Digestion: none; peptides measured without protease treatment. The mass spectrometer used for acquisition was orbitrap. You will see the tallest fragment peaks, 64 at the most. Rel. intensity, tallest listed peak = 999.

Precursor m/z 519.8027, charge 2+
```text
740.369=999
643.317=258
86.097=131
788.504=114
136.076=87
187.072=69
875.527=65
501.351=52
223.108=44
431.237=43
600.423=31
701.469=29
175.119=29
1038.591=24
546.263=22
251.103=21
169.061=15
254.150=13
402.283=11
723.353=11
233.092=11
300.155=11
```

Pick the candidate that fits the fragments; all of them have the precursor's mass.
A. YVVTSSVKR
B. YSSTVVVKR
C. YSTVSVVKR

B fits best. Matches among the b and y ions: 3 for A, 8 for B and 6 for C.

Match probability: 99%
Matched peaks:
m/z 136.076: Y immonium
m/z 175.119: y1
m/z 223.108: a2
m/z 233.092: b2-18
m/z 251.103: b2
m/z 402.283: y3
m/z 501.351: y4
m/z 600.423: y5
m/z 701.469: y6
m/z 788.504: y7
m/z 875.527: y8
m/z 1038.591: parent